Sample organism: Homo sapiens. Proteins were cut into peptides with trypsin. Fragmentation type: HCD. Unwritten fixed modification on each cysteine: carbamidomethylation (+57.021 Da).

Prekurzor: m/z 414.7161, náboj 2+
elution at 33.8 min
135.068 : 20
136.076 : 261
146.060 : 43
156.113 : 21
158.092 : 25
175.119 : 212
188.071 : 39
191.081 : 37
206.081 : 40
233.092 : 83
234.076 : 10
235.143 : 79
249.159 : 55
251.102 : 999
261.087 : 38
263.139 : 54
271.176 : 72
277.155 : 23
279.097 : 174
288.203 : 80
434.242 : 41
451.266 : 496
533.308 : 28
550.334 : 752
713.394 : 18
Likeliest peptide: DYVYLR
P(correct): 99%
Molecular formula: C39H57N9O11; Precursor error: -0.1 ppm; Bond coverage: 5 of 5; Source protein: Phosphatidylcholine transfer protein (PCTP, Q9UKL6); Residues whose order the peaks leave open: none
Fragment assignments:
175.119,y1
288.203,y2
451.266,y3
550.334,y4
713.394,y5
279.097,b2
158.092,y1-NH3
271.176,y2-NH3
434.242,y3-NH3
533.308,y4-NH3
261.087,b2-H2O
251.102,a2
235.143,int. YV-CO
249.159,int. YL-CO
263.139,int. YV
277.155,int. YL
136.076,Y immonium